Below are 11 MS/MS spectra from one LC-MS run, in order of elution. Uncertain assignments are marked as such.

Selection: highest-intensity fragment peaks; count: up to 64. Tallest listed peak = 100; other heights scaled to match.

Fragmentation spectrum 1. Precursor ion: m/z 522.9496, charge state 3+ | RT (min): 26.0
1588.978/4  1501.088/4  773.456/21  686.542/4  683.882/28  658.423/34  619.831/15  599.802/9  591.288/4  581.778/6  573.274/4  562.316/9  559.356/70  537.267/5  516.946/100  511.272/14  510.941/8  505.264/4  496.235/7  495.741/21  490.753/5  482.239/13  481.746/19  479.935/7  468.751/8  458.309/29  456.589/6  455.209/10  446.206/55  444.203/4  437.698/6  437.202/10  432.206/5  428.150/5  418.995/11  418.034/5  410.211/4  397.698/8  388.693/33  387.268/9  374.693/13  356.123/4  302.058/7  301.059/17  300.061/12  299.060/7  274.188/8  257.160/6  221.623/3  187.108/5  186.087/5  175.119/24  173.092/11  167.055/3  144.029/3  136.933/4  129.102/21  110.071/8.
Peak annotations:
- 516.946: precursor-H2O+++
- 559.356: y5
- 446.206: b8-H2O++
- 658.423: y6
- 388.693: b7-H2O++
- 458.309: y4
- 683.882: y12++
- 175.119: y1
- 495.741: b9-H2O++
- 773.456: y7
- 619.831: y11++
- 173.092: a2
- 455.209: b8++
- 562.316: y10++
- 387.268: y3
- 110.071: immonium H
- 397.698: b7++
- 274.188: y2
- 479.935: y13+++
- 496.235: b9-NH3++
- 257.160: y2-NH3
- 581.778: b11-H2O++
- 444.203: b4
Match: EAKDRGHDVTAIVR [confident]
PTMs: none | Bond coverage: 11 of 13 | From protein: Oxidoreductase (BATR1942_16265, A0ABM5M227)

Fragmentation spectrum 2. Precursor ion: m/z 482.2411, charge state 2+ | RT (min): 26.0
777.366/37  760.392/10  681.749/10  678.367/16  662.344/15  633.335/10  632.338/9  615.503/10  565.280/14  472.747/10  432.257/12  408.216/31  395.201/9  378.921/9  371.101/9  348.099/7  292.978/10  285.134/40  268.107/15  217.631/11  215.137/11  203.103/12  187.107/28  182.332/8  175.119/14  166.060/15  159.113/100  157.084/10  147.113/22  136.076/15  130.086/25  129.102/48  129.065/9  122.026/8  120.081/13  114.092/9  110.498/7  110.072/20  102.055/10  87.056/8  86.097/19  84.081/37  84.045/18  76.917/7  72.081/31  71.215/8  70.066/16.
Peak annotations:
- 159.113: a2
- 777.366: y7
- 72.081: immonium V
- 187.107: b2
- 84.045: immonium E-H2O
- 662.344: y6
- 175.119: y1
- 432.257: y4
- 102.055: immonium E
Match: SVDTESVAR [confident]
PTMs: none | Bond coverage: 4 of 8 | From protein: Response regulator aspartate phosphatase (BATR1942_03855, A0ABM5LVQ4)

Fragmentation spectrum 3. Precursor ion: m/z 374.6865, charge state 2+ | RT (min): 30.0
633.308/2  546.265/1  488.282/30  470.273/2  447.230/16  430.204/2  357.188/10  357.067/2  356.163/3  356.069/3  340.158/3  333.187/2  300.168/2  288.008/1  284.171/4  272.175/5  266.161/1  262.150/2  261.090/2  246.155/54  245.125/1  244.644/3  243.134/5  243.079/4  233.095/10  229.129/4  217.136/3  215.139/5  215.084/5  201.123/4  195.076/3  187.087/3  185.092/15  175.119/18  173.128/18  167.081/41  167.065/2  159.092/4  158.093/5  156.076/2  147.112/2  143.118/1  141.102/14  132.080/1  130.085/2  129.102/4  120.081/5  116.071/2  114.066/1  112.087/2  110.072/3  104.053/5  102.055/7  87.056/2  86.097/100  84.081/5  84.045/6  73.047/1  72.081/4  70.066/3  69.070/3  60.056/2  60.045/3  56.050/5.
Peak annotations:
- 86.097: immonium L/I
- 102.055: a1
- 84.045: immonium E-H2O
- 84.081: immonium K-NH3
- 243.134: b2
- 215.139: a2
- 129.102: y1-H2O
- 147.112: y1
- 130.085: y1-NH3
Match: EIAAC[Carbamidomethyl]GK [leaning]

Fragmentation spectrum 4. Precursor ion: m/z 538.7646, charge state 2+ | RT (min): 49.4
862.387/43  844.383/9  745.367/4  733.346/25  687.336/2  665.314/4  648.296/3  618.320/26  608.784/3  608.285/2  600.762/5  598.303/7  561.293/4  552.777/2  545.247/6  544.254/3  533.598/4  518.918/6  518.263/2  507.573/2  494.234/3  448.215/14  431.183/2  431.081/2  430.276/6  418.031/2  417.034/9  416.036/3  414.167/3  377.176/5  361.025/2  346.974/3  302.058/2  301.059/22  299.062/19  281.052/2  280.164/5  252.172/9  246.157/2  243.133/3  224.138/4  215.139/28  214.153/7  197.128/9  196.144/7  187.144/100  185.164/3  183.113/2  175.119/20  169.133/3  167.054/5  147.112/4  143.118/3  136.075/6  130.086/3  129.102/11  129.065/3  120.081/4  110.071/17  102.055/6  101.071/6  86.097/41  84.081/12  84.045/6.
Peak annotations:
- 187.144: a2
- 862.387: y8
- 86.097: immonium L/I
- 215.139: b2
- 618.320: y6
- 733.346: y7
- 175.119: y1
- 448.215: y4
- 197.128: b2-H2O
- 844.383: y8-H2O
- 84.045: immonium E-H2O
- 102.055: immonium E
- 377.176: y3
- 561.293: y5
- 243.133: int. LE
- 431.183: y4-NH3
Match: TLEDGLASDR [confident]
PTMs: none | Bond coverage: 7 of 9 | From protein: Homoserine dehydrogenase (BATR1942_13955, A0ABM5M0Z4)

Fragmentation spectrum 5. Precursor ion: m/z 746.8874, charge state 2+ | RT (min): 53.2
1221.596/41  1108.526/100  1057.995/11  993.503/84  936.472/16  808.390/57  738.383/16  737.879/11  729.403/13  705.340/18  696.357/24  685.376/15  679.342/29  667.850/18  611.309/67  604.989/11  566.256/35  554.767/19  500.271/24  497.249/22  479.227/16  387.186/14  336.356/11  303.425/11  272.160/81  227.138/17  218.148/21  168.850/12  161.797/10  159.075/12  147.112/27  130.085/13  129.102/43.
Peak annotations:
- 1108.526: y10
- 993.503: y9
- 272.160: b3
- 611.309: y11++
- 808.390: y7
- 129.102: y1-H2O
- 1221.596: y11
- 566.256: y5
- 679.342: y6
- 147.112: y1
- 500.271: b5
- 696.357: y13++
- 497.249: y9++
- 218.148: y2
- 554.767: y10++
- 667.850: y12++
- 936.472: y8
- 738.383: precursor-NH3++
- 479.227: y4
- 685.376: b7
- 130.085: y1-NH3
- 159.075: b2
- 737.879: precursor-H2O++
Match: TGILDGKEISC[Carbamidomethyl]TAK [confident]
PTMs: carbamidomethylation on C11 | Bond coverage: 12 of 13 | From protein: tRNA-specific 2-thiouridylase MnmA (mnmA, A0ABM5LZ82)

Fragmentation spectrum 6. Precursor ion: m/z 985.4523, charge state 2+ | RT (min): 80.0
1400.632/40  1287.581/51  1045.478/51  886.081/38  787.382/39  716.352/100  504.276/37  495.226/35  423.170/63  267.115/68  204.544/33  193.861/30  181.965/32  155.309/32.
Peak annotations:
- 716.352: y7
- 267.115: a2
- 423.170: b3
- 1045.478: y10
- 1287.581: y12
- 787.382: y8
- 504.276: y5
Match: MYQFLNQEEAPDSQAAK [fairly confident]
PTMs: none | Bond coverage: 6 of 16 | From protein: Penicillin-binding endopeptidase X (BATR1942_06275, A0ABM5LWJ6)

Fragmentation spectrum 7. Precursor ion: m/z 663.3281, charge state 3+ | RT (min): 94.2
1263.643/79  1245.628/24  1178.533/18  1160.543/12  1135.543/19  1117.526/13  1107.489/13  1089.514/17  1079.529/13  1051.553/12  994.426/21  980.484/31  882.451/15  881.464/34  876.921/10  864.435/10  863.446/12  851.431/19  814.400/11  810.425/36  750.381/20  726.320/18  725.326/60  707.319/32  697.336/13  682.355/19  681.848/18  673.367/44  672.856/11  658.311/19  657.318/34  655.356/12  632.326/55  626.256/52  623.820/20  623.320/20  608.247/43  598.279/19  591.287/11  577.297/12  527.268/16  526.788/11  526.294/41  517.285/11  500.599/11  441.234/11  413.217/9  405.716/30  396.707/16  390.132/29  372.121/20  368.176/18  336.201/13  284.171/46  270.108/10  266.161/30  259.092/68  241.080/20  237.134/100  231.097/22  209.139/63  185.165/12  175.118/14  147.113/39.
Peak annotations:
- 237.134: int. VH
- 1263.643: y11
- 259.092: b2
- 209.139: int. VH-CO
- 725.326: b6
- 632.326: y11++
- 626.256: b5
- 284.171: y2
- 673.367: y5
- 608.247: b5-H2O
- 526.294: y4
- 147.113: y1
- 810.425: y6
- 881.464: y7
- 657.318: precursor-H2O+++
- 707.319: b6-H2O
- 266.161: y2-H2O
- 405.716: y6++
- 390.132: b3
- 1245.628: y11-H2O
- 231.097: a2
- 994.426: b9
- 372.121: b3-H2O
- 623.820: y11-NH3++
- 623.320: y11-H2O++
- 750.381: y13++
- 241.080: b2-H2O
- 658.311: b12++
- 368.176: int. MVH
- 1178.533: b11
- 1089.514: b10-H2O
- 396.707: y6-H2O++
- 336.201: int. VHV
- 697.336: a6
- 863.446: y7-H2O
- 577.297: y15+++
- 655.356: y5-H2O
- 1160.543: b11-H2O
- 1051.553: y9
- 591.287: int. PDGIAH
- 441.234: y7++
- 672.856: y12-H2O++
- 517.285: y9-H2O++
- 270.108: int. PDG
- 864.435: y7-NH3
- 413.217: y3
Match: EEMVHVPDGIAHFLEHK [confident]
PTMs: none | Bond coverage: 14 of 16 | From protein: Processing protease (BATR1942_06235, A0ABM5LWW2)

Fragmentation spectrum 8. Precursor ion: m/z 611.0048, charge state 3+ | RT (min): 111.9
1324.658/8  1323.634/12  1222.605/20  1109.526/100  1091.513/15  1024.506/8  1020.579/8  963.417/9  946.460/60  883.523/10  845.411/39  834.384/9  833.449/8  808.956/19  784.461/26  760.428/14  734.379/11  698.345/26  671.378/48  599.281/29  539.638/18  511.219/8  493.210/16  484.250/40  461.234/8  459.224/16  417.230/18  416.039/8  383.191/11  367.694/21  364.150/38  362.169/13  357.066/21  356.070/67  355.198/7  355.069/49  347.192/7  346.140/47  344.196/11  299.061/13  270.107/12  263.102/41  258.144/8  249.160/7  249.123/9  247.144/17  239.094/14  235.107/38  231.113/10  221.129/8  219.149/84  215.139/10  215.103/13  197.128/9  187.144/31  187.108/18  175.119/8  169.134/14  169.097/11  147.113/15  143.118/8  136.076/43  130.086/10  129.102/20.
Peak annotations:
- 671.378: y6
- 784.461: y7
- 129.102: y1-H2O
- 808.956: y15++
- 539.638: y15+++
- 187.108: a2
- 147.113: y1
- 760.428: y14++
- 215.103: b2
- 130.086: y1-NH3
- 883.523: y8
- 461.234: y4
- 1020.579: y9
Match: VDPGDIITHVLPLDQAK [fairly confident]
PTMs: none | Bond coverage: 8 of 16 | From protein: Probable NAD alcohol dehydrogenase (BATR1942_01965, A0ABN3Z5W8)
Looks chimeric with: VFDFTIYTFVDHAEK, charge 3, m/z 611.30; its peaks: b2 247.144, y3 347.192, b3 362.169, y4 484.250, y5 599.281, y6 698.345, y7 845.411, y8 946.460, y9 1109.526, y10 1222.605

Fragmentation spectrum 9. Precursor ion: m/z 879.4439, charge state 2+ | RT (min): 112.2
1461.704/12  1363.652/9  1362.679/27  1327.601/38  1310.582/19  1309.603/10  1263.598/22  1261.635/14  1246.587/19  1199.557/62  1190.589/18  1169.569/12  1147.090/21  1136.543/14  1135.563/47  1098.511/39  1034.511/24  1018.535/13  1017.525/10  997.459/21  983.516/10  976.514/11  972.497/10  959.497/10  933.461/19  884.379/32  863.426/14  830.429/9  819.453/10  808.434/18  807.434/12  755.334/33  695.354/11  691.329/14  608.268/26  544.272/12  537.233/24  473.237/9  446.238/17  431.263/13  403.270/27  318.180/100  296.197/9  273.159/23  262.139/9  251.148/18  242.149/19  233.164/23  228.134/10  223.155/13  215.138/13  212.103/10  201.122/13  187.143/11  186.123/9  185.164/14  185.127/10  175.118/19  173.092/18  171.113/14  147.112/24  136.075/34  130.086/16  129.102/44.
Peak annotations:
- 318.180: b3
- 1199.557: y10
- 1135.563: y10-CH4SO
- 129.102: y1-H2O
- 1098.511: y9
- 755.334: y6
- 884.379: y7
- 403.270: a4
- 608.268: y5
- 147.112: y1
- 537.233: y4
- 1034.511: y9-CH4SO
- 997.459: y8
- 933.461: y8-CH4SO
- 1310.582: y11-NH3
- 446.238: int. GFIQ
- 130.086: y1-NH3
- 171.113: b2
- 431.263: b4
- 544.272: y5-CH4SO
- 1309.603: y11-H2O
- 473.237: y4-CH4SO
- 262.139: y2
Match: LGFIQTTLEFAM[Oxidation]QDK [confident]
PTMs: oxidation on M12 | Bond coverage: 12 of 14 | From protein: UTP--glucose-1-phosphate uridylyltransferase (BATR1942_15735, A0ABM5M1Q4)

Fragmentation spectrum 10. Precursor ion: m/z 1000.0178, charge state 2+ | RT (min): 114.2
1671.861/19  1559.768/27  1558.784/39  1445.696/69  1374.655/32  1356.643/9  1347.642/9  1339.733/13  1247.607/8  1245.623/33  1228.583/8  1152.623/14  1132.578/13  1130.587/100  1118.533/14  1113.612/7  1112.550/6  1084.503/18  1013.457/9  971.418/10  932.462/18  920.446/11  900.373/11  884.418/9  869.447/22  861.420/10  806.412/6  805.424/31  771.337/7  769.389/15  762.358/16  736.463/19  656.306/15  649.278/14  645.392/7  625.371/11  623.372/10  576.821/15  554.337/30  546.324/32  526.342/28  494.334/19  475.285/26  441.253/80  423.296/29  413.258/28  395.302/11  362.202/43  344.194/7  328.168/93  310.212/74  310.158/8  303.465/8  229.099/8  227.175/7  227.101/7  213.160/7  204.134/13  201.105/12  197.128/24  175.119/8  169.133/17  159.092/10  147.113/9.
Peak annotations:
- 1130.587: y11
- 328.168: b3
- 441.253: b4
- 310.212: int. PVL
- 1445.696: y14
- 362.202: y4
- 1558.784: y15
- 1245.623: y12
- 546.324: y6
- 1374.655: y13
- 805.424: y8
- 554.337: b5
- 423.296: int. PVLI
- 413.258: a4
- 526.342: a5
- 475.285: y5
- 197.128: int. PV
- 869.447: b8
- 1671.861: y16
- 494.334: int. PVLIA
- 169.133: int. PV-CO
- 656.306: int. PLDC[Carbamidomethyl]VA
- 204.134: y2
- 201.105: a2
- 625.371: b6
- 920.446: y9
- 623.372: int. PVLIAE
- 147.113: y1
- 1356.643: y13-H2O
- 229.099: b2
- 310.158: b3-H2O
- 1228.583: y12-NH3
- 213.160: int. VL
- 344.194: y4-H2O
- 227.175: int. LI
- 645.392: y7
Match: MPVLIAEDPLDC[Carbamidomethyl]VAIGTGK [confident]
PTMs: carbamidomethylation on C12 | Bond coverage: 15 of 18 | From protein: Cell shape-determining protein MreB (mreB, A0ABN3ZG78)

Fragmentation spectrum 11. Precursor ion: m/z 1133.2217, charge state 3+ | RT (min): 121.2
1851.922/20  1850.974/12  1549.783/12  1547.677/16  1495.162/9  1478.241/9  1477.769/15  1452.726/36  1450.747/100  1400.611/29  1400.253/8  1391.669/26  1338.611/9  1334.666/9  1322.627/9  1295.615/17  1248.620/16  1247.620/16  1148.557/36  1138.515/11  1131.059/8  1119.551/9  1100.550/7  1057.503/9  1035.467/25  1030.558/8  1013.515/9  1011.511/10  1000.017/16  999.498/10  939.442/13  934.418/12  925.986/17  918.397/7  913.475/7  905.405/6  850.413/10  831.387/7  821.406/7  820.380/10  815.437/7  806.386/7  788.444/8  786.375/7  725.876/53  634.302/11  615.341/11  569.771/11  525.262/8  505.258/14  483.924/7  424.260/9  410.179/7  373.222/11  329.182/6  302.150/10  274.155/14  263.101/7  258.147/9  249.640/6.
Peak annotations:
- 1450.747: y12
- 725.876: y12++
- 1400.611: b13
- 925.986: y16++
- 1547.677: b14
- 939.442: b9
- 1850.974: y16
- 1549.783: y27-H2O++
- 634.302: b12-H2O++
- 569.771: b11++
- 302.150: int. FPG
- 850.413: y7
- 525.262: b5
Match: [Gln->pyro-Glu]-QVAKDEGLDQAFDFPGFVPAYIRPLFC[Carbamidomethyl]EGK [tentative]

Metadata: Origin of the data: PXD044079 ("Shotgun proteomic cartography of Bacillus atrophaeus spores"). Material from Bacillus atrophaeus ATCC 9372 was analysed. The proteins underwent trypsin digestion. MS/MS acquired on Q Exactive HF.